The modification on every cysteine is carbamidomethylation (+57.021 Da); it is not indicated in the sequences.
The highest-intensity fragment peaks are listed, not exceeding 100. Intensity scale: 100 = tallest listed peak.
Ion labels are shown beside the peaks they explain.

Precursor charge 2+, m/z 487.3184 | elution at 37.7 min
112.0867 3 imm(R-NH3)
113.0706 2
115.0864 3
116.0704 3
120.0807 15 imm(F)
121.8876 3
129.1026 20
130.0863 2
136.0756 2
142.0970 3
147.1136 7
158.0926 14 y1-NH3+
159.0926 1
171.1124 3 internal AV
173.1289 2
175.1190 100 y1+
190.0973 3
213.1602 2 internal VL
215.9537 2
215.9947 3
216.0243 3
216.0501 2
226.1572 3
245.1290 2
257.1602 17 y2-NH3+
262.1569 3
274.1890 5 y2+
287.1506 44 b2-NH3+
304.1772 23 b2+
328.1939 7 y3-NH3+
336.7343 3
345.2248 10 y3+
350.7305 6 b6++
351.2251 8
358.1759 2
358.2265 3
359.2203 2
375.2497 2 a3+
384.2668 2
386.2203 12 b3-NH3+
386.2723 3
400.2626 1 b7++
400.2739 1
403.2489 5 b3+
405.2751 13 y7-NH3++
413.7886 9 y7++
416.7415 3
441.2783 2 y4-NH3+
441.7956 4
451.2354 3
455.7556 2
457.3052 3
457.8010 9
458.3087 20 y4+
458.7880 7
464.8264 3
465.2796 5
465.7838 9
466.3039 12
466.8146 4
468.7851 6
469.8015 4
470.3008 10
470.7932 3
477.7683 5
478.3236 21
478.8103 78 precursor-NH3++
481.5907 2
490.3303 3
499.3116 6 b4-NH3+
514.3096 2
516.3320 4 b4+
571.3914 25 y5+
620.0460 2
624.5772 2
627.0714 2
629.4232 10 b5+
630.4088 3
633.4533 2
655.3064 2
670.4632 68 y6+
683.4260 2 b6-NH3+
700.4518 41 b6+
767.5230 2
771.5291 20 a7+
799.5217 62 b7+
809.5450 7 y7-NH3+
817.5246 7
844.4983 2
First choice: FRVLLAVR [very strong, 99%]
Bonds covered: 7 of 7
Neutral mass: 972.622 Da
Residues whose order the peaks leave open: none

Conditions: Fragmented by HCD. These are synthetic peptides, not a digest.